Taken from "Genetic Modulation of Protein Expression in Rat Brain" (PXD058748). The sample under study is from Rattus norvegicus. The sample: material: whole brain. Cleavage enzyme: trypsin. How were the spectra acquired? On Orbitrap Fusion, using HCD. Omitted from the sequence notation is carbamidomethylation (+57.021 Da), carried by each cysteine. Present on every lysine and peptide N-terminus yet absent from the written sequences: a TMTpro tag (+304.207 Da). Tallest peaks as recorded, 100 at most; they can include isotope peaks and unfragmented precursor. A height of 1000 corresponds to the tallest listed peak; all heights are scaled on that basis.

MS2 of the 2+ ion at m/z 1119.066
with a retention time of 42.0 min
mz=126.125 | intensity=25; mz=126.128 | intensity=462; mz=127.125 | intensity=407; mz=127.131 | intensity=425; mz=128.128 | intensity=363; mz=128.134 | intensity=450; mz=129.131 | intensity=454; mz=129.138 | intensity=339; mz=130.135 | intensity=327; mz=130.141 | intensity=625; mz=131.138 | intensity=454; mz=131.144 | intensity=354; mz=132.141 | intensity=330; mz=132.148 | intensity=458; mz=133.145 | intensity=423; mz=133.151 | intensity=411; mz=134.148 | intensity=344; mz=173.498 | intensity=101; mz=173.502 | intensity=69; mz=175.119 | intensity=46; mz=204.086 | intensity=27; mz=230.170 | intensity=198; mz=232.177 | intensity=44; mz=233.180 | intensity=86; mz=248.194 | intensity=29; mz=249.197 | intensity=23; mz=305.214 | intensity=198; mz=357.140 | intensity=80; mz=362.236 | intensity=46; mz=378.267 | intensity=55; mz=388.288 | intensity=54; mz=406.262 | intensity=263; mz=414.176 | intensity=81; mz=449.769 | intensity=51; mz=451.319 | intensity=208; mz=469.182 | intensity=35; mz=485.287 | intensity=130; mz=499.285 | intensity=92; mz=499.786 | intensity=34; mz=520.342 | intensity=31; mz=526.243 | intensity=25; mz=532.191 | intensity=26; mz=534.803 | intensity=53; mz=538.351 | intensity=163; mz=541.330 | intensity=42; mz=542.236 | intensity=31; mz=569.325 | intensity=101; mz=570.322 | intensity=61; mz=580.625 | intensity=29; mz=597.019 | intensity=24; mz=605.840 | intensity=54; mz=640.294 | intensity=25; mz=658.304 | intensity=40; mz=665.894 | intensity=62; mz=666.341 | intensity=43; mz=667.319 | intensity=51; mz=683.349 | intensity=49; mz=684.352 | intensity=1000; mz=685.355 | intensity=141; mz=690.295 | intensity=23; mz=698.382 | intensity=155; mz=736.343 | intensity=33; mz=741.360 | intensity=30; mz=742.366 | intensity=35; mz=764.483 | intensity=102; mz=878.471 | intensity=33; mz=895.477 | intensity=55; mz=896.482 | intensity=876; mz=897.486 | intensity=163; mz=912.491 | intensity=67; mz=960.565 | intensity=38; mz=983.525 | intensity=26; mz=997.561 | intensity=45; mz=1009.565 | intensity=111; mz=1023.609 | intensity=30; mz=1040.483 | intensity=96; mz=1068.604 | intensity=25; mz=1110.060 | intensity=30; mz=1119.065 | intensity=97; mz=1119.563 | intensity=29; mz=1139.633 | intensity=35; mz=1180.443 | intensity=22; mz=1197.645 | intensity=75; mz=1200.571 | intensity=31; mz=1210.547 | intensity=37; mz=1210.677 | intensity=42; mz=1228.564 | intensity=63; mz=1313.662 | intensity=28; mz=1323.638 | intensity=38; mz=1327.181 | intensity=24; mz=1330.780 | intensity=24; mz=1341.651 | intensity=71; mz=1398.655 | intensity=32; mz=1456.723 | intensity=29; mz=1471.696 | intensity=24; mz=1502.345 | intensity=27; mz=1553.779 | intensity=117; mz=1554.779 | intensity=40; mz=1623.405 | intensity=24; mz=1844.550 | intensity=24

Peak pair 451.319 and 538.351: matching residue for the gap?
Gap: 87.032 | Match: serine (S) | Residue mass: 87.032

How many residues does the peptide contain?
Residue count: 15.

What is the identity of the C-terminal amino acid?
Lysine, i.e. K.

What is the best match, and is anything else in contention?
TYDPSGDSTLPTCSK, almost certain

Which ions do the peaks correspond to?
126.125 (reporter), 126.128 (reporter), 127.125 (reporter), 127.131 (reporter), 128.128 (reporter), 128.134 (reporter), 129.131 (reporter), 129.138 (reporter), 130.135 (reporter), 130.141 (reporter), 131.138 (reporter), 131.144 (reporter), 132.141 (reporter), 132.148 (reporter), 133.145 (reporter), 133.151 (reporter), 134.148 (reporter), 305.214 (intact tag), 357.140 (int DPSG), 378.267 (a1), 406.262 (b1), 451.319 (y1), 520.342 (y2-H2O), 538.351 (y2), 541.330 (a2), 569.325 (b2), 666.341 (b3-H2O), 684.352 (b3), 685.355 (b3 M+1), 698.382 (y3), 878.471 (y5-H2O), 896.482 (y5), 897.486 (y5 M+1), 1009.565 (y6), 1040.483 (b7), 1110.060 (prec-H2O^2+), 1119.065 (prec^2+), 1119.563 (prec^2+ M+1), 1197.645 (y8), 1200.571 (a9), 1210.547 (b9-H2O), 1228.564 (b9), 1323.638 (b10-H2O), 1341.651 (b10), 1456.723 (y11), 1553.779 (y12), 1554.779 (y12 M+1)

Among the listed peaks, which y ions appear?
y1, y2, y3, y5, y6, y8, y11 and y12.

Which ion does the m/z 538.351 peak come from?
The peak at m/z 538.351 belongs to y2, i.e. the last 2 residues (SK), charge 1+.

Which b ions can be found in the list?
b1, b2, b3, b7, b9 and b10.